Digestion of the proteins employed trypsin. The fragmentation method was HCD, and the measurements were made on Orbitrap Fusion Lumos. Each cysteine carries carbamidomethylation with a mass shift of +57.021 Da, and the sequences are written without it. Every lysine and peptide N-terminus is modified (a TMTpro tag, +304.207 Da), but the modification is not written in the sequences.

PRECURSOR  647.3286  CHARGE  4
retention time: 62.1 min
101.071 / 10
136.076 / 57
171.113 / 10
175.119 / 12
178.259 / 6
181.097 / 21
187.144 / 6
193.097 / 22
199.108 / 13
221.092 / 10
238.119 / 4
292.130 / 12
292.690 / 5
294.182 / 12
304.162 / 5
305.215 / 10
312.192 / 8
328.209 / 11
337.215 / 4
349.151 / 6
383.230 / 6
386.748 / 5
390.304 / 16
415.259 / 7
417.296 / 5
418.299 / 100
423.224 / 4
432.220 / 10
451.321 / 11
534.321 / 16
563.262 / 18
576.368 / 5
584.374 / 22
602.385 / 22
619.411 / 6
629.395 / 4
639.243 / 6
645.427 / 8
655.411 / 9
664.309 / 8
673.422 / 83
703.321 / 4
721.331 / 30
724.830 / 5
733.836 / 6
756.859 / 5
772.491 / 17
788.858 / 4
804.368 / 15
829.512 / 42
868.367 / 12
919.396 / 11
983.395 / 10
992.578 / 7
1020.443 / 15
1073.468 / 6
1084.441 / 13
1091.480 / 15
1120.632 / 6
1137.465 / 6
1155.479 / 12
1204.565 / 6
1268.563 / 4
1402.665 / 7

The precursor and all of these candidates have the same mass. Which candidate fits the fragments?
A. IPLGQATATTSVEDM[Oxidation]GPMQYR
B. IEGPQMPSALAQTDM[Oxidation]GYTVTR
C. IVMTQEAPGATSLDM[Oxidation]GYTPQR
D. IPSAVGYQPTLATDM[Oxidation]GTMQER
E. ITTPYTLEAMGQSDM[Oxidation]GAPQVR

Result: D, IPSAVGYQPTLATDM[Oxidation]GTMQER. Matching the b and y ions to the spectrum gives 2 for A, 2 for B, 2 for C, 19 for D and 2 for E.

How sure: 0.99
Identified fragments:
101.071  immonium Q
136.076  immonium Y
171.113  int. AV
175.119  y1
181.097  int. PT-H2O
193.097  int. GY-CO
199.108  int. PT
221.092  int. GY
292.130  int. YQ
294.182  int. PTL-H2O
304.162  y2
305.215  tag ion
312.192  int. PTL
349.151  int. GYQ
383.230  int. PTLA
390.304  a1
418.299  b1
432.220  y3
563.262  y4
584.374  b3-H2O
602.385  b3
645.427  a4
655.411  b4-H2O
664.309  y5
673.422  b4
703.321  y6-H2O
721.331  y6
724.830  y13-H2O^2+
733.836  y13^2+
772.491  b5
788.858  y14-H2O^2+
804.368  y7-CH4SO
829.512  b6
868.367  y7
919.396  y8-CH4SO
983.395  y8
992.578  b7
1020.443  y9-CH4SO
1084.441  y9
1091.480  y10-CH4SO
1120.632  b8
1137.465  y10-H2O
1155.479  y10
1204.565  y11-CH4SO
1268.563  y11
1402.665  y13-CH4SO